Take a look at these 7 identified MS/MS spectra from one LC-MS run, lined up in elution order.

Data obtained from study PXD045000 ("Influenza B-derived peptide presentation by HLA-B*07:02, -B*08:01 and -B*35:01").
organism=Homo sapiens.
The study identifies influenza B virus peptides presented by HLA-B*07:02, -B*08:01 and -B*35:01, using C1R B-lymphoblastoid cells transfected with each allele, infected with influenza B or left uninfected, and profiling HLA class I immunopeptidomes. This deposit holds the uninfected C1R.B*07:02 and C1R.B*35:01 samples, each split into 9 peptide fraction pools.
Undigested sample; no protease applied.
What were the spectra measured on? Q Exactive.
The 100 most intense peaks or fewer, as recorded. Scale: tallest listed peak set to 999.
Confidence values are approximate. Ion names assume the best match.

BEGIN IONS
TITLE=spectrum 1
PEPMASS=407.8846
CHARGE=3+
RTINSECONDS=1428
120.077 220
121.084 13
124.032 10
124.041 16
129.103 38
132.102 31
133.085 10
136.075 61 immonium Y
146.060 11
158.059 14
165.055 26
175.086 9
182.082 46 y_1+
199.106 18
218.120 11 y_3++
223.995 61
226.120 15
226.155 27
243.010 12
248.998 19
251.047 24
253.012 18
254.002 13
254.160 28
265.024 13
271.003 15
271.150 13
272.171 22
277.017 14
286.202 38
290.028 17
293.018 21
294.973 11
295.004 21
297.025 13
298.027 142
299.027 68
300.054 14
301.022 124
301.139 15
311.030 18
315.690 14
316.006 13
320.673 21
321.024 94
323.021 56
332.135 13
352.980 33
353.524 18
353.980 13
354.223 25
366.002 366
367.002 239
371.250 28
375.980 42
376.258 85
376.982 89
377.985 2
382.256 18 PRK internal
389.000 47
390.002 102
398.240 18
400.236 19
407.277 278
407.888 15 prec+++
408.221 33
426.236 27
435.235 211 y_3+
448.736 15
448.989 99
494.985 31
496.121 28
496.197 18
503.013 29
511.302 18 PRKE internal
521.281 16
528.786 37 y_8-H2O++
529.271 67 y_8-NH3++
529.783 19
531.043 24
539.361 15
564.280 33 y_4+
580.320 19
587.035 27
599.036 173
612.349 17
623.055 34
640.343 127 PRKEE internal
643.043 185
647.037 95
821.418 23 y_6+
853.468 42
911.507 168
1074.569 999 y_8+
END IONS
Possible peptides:
1) FPRKEEPRY (highly likely, 85%)
Theoretical neutral mass: 1220.6302 Da; Error: +1.4 ppm

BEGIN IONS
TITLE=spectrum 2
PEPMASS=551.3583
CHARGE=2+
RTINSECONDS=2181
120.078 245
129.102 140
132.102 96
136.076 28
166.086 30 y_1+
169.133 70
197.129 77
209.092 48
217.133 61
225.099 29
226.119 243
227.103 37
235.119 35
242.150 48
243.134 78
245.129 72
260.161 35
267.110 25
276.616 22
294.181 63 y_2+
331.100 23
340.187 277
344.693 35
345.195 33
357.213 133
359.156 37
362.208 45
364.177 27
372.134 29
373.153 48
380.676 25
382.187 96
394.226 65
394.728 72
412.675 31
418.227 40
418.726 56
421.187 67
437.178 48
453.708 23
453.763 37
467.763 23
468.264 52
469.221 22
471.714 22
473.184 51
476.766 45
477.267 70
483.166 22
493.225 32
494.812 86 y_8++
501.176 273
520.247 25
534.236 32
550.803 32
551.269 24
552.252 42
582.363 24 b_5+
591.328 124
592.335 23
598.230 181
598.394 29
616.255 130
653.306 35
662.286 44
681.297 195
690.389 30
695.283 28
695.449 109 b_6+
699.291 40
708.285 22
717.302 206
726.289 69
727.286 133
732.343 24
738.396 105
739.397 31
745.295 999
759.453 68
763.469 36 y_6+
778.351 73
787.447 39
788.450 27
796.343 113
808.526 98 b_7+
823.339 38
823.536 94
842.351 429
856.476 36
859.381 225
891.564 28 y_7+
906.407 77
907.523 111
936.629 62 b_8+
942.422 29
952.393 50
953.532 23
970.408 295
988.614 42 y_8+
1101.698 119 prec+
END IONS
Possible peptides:
1) LPKKDIIKF (highly likely, 90%)
Theoretical neutral mass: 1100.6958 Da; Error: +5.7 ppm
Further peaks fit a co-eluting peptide: FPHSM[Oxidation]EPQL/2 at m/z 551.26, with 132.10 y_1+; 245.13 b_2+; 260.16 y_2+; 357.21 y_3+; 382.19 b_3+; 469.22 b_4+; 616.26 b_5+; 745.30 b_6+; 842.35 b_7+; 970.41 b_8+

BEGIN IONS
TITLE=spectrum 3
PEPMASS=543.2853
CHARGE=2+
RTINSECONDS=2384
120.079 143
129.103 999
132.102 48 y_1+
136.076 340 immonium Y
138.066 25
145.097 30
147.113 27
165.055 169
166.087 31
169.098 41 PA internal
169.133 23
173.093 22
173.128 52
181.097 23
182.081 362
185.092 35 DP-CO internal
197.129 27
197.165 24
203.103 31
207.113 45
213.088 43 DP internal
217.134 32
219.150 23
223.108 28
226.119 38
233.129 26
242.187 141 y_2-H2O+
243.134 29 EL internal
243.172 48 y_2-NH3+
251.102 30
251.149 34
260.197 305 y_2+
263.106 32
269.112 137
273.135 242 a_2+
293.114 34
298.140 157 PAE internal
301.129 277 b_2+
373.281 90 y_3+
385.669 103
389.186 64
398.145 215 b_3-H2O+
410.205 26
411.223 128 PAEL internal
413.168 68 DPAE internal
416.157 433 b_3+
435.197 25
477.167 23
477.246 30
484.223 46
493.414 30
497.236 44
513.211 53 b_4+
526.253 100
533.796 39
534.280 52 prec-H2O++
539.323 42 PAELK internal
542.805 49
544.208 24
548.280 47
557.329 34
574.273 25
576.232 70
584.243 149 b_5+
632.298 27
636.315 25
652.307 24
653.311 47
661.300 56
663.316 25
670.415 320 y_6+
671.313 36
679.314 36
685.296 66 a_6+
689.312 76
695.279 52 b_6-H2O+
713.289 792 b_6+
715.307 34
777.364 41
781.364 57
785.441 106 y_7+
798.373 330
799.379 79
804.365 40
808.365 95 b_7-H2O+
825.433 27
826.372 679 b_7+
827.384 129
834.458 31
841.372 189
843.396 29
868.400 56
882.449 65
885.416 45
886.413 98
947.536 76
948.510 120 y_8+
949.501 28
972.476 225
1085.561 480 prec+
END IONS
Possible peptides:
1) HYDPAELKL (almost certain, 99%)
Theoretical neutral mass: 1084.5553 Da; Error: +0.7 ppm

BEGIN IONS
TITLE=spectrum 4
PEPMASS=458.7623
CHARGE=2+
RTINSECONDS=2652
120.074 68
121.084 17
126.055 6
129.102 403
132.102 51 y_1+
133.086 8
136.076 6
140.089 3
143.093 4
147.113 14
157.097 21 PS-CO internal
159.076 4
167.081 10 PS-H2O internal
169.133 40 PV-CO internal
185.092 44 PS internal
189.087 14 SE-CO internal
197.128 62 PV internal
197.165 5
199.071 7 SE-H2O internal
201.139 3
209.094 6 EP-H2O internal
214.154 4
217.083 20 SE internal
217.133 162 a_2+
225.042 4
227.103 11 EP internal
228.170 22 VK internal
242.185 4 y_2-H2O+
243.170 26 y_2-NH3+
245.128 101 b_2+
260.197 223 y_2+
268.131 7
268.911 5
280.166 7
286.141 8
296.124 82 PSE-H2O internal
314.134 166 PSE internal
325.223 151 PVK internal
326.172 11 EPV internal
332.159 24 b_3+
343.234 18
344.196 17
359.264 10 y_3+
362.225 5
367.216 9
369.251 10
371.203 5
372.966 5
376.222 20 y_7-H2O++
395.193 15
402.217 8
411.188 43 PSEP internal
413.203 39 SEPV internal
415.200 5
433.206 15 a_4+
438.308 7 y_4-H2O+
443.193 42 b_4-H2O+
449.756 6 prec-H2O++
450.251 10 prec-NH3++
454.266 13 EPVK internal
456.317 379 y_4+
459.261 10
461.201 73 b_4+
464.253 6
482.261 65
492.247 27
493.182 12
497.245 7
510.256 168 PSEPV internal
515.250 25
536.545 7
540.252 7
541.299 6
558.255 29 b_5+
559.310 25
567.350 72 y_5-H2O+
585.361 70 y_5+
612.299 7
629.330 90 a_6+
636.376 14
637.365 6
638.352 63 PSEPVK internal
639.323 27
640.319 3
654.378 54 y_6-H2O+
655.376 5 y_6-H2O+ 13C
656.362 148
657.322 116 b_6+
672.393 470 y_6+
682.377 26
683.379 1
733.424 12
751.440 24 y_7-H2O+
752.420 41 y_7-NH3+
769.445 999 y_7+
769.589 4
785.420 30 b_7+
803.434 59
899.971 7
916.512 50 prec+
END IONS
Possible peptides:
1) FPSEPVKL (almost certain, 99%)
Theoretical neutral mass: 915.5066 Da; Error: +3.8 ppm

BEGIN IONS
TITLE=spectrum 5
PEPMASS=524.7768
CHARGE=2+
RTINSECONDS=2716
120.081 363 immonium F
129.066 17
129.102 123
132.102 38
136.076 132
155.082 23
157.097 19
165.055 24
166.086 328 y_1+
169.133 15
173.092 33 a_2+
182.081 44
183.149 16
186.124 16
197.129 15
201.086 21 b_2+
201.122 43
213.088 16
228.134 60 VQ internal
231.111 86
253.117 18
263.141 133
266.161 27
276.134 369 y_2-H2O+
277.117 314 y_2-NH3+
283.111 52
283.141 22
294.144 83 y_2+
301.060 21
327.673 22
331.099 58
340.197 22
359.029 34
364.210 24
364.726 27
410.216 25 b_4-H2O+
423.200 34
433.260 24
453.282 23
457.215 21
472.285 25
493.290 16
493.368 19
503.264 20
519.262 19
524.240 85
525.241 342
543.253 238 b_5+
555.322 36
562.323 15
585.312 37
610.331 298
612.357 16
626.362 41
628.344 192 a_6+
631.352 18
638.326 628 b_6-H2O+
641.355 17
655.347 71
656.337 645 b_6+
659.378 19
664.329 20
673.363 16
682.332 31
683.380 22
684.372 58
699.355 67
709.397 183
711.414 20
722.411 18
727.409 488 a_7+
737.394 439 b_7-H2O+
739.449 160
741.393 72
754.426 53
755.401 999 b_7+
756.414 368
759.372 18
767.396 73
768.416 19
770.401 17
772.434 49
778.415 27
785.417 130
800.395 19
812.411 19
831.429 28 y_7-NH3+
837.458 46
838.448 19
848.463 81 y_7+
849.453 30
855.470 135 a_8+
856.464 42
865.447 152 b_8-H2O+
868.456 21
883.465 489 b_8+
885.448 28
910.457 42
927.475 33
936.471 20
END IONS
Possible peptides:
1) EAARDIVQF (almost certain, 99%)
Theoretical neutral mass: 1047.5349 Da; Error: +3.9 ppm

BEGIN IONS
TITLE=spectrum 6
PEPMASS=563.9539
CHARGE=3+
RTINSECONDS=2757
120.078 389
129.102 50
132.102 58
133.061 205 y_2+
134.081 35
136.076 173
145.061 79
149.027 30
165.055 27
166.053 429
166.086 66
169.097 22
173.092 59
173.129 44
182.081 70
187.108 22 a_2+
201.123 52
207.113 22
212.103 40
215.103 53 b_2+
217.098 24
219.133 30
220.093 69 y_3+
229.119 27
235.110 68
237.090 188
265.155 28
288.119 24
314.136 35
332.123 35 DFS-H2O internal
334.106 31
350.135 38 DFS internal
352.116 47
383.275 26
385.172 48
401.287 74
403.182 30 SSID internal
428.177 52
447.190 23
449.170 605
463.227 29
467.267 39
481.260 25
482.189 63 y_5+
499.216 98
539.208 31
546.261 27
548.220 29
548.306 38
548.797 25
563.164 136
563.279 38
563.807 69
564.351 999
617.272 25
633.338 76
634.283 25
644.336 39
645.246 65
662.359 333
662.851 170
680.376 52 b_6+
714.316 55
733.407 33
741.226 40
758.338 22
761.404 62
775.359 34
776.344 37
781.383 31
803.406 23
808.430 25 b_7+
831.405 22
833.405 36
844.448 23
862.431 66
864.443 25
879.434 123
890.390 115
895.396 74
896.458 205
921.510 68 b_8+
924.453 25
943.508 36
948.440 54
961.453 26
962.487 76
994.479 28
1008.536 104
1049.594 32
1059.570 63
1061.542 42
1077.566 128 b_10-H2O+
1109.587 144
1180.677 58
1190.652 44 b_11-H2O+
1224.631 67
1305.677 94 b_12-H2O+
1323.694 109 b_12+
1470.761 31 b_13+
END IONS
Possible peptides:
1) VDSKLHQLSSIDFSGG (almost certain, 99%)
Theoretical neutral mass: 1688.8370 Da; Error: +1.7 ppm
Further peaks fit a co-eluting peptide: NPTDAYLDAM[Oxidation]/2 at m/z 563.74, with 166.05 y_1+; 212.10 b_2+; 237.09 y_2+; 352.12 y_3+; 428.18 b_4+; 499.22 b_5+; 775.36 b_7+; 890.39 b_8+

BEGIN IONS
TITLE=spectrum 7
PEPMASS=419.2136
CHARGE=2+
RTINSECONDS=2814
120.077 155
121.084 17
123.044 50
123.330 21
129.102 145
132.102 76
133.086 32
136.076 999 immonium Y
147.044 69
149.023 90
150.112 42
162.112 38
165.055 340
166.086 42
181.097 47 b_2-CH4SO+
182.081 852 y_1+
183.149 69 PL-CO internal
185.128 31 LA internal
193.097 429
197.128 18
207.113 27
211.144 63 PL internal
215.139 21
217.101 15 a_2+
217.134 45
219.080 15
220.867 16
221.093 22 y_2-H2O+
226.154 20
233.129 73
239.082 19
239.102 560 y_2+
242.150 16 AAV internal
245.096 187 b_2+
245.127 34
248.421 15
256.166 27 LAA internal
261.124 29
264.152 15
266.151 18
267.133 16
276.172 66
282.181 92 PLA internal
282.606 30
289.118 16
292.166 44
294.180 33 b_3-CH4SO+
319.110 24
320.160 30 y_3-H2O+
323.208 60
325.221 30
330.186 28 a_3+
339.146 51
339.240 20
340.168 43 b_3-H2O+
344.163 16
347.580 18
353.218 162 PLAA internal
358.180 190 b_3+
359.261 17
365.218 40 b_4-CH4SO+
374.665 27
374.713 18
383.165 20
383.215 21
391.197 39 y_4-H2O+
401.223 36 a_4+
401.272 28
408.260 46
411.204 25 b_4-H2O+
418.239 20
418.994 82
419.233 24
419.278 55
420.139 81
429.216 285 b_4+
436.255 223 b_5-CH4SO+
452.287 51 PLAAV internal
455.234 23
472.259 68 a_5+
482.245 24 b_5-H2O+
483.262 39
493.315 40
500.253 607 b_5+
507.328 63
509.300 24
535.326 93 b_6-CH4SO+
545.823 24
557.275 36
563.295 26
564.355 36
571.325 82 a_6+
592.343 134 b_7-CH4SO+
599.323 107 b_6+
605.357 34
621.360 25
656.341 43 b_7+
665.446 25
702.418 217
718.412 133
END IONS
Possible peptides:
1) M[Oxidation]PLAAVGY (almost certain, 99%)
Theoretical neutral mass: 836.4102 Da; Error: +2.9 ppm